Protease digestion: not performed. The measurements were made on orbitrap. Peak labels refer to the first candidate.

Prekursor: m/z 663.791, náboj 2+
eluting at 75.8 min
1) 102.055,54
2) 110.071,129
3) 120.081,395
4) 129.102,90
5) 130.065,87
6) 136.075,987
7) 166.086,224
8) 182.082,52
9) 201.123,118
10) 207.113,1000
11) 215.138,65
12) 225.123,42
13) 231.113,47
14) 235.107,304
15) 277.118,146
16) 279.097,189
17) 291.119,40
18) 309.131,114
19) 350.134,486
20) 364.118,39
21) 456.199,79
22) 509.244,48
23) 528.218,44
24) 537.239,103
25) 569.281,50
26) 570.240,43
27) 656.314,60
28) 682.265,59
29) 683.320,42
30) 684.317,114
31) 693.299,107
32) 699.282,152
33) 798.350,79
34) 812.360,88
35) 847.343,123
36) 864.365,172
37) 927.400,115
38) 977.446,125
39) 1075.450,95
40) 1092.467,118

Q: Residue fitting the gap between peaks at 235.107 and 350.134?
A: With a residue mass of 115.027, aspartate (D) matches the gap of 115.027.

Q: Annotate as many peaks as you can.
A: y1 +F (166.086), y5 (693.299), y7 +GN (864.365), y8 +I (977.446), y9 +D (1092.467), b2 +AY (235.107), b3 +D (350.134), y2-18 (277.118), y7-17 (847.343), y9-17 (1075.450), a2 (207.113), int YD (279.097), int GNH (309.131), int GNHF (456.199), int HFNE (528.218), imm. E (102.055), imm. H (110.071), imm. F (120.081), imm. Y (136.075)

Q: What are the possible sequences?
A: AYDIGNHFNEF 99%

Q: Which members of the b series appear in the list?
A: b2 and b3.

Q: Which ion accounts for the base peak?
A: That's a2 at m/z 207.113, in other words the first 2 residues (AY), charge 1+, minus CO.

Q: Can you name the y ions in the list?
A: y1, y5, y7, y8 and y9.

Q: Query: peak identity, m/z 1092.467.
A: What appears at m/z 1092.467 is y9, namely the last 9 residues (DIGNHFNEF), charge 1+.